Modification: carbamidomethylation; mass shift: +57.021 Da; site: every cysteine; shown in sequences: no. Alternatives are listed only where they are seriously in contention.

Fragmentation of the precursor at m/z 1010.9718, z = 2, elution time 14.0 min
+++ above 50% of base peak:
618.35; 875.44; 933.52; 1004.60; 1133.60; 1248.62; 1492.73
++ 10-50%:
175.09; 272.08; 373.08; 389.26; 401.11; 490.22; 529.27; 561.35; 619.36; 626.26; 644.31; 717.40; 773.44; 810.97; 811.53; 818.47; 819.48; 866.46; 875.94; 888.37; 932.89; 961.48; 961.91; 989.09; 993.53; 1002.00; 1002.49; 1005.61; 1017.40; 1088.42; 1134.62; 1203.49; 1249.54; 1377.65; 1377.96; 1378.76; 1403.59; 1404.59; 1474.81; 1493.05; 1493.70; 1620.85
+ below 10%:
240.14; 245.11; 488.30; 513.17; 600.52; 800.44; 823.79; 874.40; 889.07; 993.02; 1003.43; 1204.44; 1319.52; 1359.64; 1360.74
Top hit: VGDEKDEDEADTVGATTLR - secure
Chemical formula: C81H133N23O37
Bonds covered: 17 of 18
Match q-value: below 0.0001
Protein's organism: Nitrosopumilus maritimus
Order not fixed by the main ion series: T17-L18
Interpreted peaks:
y1: 175.09
b3: 272.08
y3: 389.26
b4: 401.11
y4: 490.22
b5: 529.27
y5: 561.35
y6: 618.35
y6 isotope: 619.36
b6-H2O: 626.26
b6: 644.31
y7: 717.40
b7: 773.44
y8-H2O: 800.44
y15^2: 810.97
y8: 818.47
y8 isotope: 819.48
y16-H2O^2: 866.46
y16^2: 875.44
b8: 888.37
y17^2: 932.89
y9: 933.52
y18^2: 961.91
parent-H2O^2: 1002.00
y10: 1004.60
y10 isotope: 1005.61
b9: 1017.40
b10: 1088.42
y11: 1133.60
y11 isotope: 1134.62
b11: 1203.49
b11 isotope: 1204.44
y12: 1248.62
y12 isotope: 1249.54
y13-H2O: 1359.64
y13-H2O isotope: 1360.74
y13: 1377.65
b13: 1403.59
y14: 1492.73
y15: 1620.85

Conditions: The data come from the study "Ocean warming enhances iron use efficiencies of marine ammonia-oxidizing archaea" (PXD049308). Taxonomy: Nitrosopumilus maritimus SCM1. The proteins underwent trypsin digestion. Instrument | Orbitrap Fusion. Low-resolution MS/MS; allow 0.5 m/z on fragment masses.